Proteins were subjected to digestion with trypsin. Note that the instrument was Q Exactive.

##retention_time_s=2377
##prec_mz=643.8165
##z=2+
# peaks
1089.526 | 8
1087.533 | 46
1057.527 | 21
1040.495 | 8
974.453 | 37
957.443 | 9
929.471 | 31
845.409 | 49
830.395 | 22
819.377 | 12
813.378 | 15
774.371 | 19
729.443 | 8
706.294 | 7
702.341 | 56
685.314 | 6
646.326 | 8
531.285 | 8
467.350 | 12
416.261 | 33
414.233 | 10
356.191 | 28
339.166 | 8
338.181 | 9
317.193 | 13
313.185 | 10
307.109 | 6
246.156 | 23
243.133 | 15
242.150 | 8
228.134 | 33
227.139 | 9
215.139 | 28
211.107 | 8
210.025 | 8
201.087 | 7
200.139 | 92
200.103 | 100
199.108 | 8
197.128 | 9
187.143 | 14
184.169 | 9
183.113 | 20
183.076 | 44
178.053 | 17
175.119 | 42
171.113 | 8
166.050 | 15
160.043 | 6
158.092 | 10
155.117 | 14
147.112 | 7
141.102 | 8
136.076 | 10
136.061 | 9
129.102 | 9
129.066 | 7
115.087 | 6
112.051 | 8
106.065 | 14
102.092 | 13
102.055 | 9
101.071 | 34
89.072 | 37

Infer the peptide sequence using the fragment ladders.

The neutral mass is 1285.618 Da for the 2+ precursor at m/z 643.8165.

With water plus a proton (19.018) as the starting point, the y ladder from the C-terminus reads:
y1 175.119: +156.101 = R
y2 246.156: +71.037 = A
y3 317.193: +71.037 = A
y4 416.261: +99.068 = V
y5 531.285: +115.024 = D
y7 774.371: +243.086 = a gap that fits D + Q, or E + N, or G + W (order open)
y8 845.409: +71.038 = A
y9 974.453: +129.044 = E
y10 1087.533: +113.080 = L/I
How far from the last y ion to MH+? 199.09 = a gap that fits A + Q (order open)

With a proton (1.007) as the starting point, the b ladder from the N-terminus reads:
b2 200.103: +199.096 = a gap that fits A + Q (order open)
b3 313.185: +113.082 = L/I

Putting the steps together: (199.096 Da)LEA(243.086 Da)DVAAR. This is not a full sequence. L is written for L/I.

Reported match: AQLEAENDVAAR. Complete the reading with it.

The gap of 199.096 is AQ, calculated 199.096.
The gap of 243.086 is EN, calculated 243.086.
The whole peptide comes to 1285.626 Da, against 1285.618 measured.

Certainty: fairly confident, 90%
Fragment assignments:
y1 175.119
y2 246.156
y3 317.193
y4 416.261
y5 531.285
y7 774.371
y8 845.409
y9 974.453
y10 1087.533
b2 200.103
b3 313.185
y1-NH3 158.092
b2-NH3 183.076
internal VAA 242.150
Q immonium 101.071
E immonium 102.055